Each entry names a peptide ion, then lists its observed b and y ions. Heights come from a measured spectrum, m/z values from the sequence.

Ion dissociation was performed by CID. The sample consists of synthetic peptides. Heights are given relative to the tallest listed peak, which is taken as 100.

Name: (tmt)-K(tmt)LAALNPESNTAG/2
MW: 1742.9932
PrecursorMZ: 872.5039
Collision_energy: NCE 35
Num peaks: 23
449.199 1 y5
535.360 32 b6++
583.887 6 b7++
587.428 11 b1
648.408 38 b8++
675.294 30 y7
691.924 27 b9++
700.512 14 b2
748.945 68 b10++
771.549 20 b3
789.337 7 y8
799.469 100 b11++
834.988 83 b12++
842.586 20 b4
902.421 1 y9
955.670 30 b5
973.458 2 y10
1044.496 1 y11
1069.713 79 b6
1157.580 1 y12
1295.809 8 b8
1382.841 3 b9
1496.884 1 b10

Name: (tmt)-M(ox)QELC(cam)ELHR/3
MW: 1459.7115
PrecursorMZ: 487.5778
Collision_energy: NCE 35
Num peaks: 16
175.119 14 y1
277.656 9 y4++
312.178 27 y2
357.671 32 y5++
377.206 14 b1
414.213 41 y6++
425.262 36 y3
505.264 23 b2
554.305 59 y4
634.307 82 b3
643.807 18 b8++
714.335 100 y5
747.391 41 b4
827.419 18 y6
1036.464 9 b6
1149.548 5 b7

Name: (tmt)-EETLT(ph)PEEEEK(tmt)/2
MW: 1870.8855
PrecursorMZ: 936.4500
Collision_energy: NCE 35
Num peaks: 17
359.213 3 b1
376.276 4 y1
488.255 5 b2
505.318 5 y2
589.303 5 b3
634.361 7 y3
702.387 11 b4
763.404 6 y4
892.446 3 y5
989.499 100 y6
1109.496 3 b7
1170.513 2 y7
1238.539 2 b8
1283.597 2 y8
1367.582 1 b9
1384.645 2 y9
1496.624 3 b10

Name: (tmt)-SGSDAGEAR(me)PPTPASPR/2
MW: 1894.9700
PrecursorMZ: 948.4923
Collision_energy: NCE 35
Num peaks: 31
317.202 2 b1
374.224 1 b2
411.727 1 y8++
461.256 2 b3
527.294 6 y5
532.304 12 y10++
576.283 39 b4
625.336 2 y12++
647.320 3 b5
660.855 100 y13++
685.349 2 b12++
704.341 4 b6
718.368 4 y14++
725.394 2 y7
761.884 2 y15++
769.394 1 b14++
790.395 4 y16++
812.910 6 b15++
822.447 57 y8
833.384 35 b7
861.436 9 b16++
904.421 13 b8
992.564 1 y9
1063.601 27 y10
1074.538 23 b9
1249.665 1 y12
1320.702 19 y13
1369.691 3 b12
1537.781 2 b14
1624.813 2 b15
1721.866 3 b16

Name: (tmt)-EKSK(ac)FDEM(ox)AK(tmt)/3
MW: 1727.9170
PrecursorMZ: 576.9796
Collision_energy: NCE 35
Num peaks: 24
297.678 17 y3++
359.213 2 b1
362.199 11 y4++
372.726 5 b4++
376.276 100 y1
419.713 15 y5++
446.260 21 b5++
447.313 96 y2
487.308 16 b2
493.247 35 y6++
503.774 14 b6++
568.295 48 b7++
594.348 45 y3
621.815 12 y8++
641.813 29 b8++
677.332 41 b9++
685.863 1 y9++
723.391 18 y4
744.445 25 b4
838.418 26 y5
891.514 14 b5
985.486 10 y6
1006.541 8 b6
1135.583 3 b7

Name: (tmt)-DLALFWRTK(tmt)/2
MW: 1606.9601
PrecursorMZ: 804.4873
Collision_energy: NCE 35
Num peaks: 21
345.197 10 b1
376.276 5 y1
458.281 6 b2
477.323 6 y2
529.318 10 b3
540.332 1 y6++
566.329 2 b7++
575.850 2 y7++
616.853 3 b8++
632.392 100 y8++
633.424 14 y3
642.402 10 b4
789.471 7 b5
819.504 6 y4
966.572 8 y5
975.550 2 b6
1079.656 6 y6
1131.651 3 b7
1150.693 7 y7
1232.699 2 b8
1263.777 9 y8

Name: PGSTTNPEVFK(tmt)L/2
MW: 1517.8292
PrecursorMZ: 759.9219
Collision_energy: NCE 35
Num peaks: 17
343.161 2 b4
444.209 2 b5
481.300 2 y6++
489.360 9 y2
558.252 20 b6
636.428 26 y3
694.375 23 b11++
735.497 10 y4
784.347 2 b8
864.539 5 y5
883.416 7 b9
961.592 100 y6
1030.484 3 b10
1075.635 17 y7
1176.683 7 y8
1277.730 1 y9
1364.762 1 y10

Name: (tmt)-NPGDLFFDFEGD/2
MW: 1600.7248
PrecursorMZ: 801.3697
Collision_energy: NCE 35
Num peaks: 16
320.109 8 y3
344.213 56 b1
467.177 11 y4
498.287 6 b3
582.204 28 y5
613.314 25 b4
726.398 81 b5
729.273 89 y6
873.467 100 b6
876.341 47 y7
989.425 6 y8
1020.535 64 b7
1104.452 3 y9
1135.562 44 b8
1258.526 47 y11
1282.631 25 b9

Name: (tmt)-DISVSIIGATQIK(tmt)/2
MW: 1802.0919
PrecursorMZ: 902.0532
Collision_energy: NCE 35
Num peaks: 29
345.197 35 b1
376.276 44 y1
458.281 24 b2
480.308 2 y7++
489.360 23 y2
545.313 46 b3
580.366 1 y9++
617.418 18 y3
629.900 2 y10++
644.382 46 b4
673.416 3 y11++
718.466 27 y4
729.958 6 y12++
731.414 41 b5
789.503 18 y5
844.498 49 b6
846.525 100 y6
957.582 54 b7
959.609 73 y7
1014.603 19 b8
1072.693 21 y8
1085.640 20 b9
1159.725 82 y9
1186.688 12 b10
1258.793 19 y10
1314.747 15 b11
1345.825 28 y11
1427.831 20 b12
1458.909 17 y12

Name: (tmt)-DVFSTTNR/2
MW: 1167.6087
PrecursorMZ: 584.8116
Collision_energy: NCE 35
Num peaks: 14
175.119 16 y1
289.162 4 y2
345.197 100 b1
390.210 5 y3
444.266 58 b2
491.257 11 y4
578.289 23 y5
591.334 33 b3
678.366 36 b4
725.358 52 y6
779.414 30 b5
824.426 71 y7
880.461 28 b6
994.504 43 b7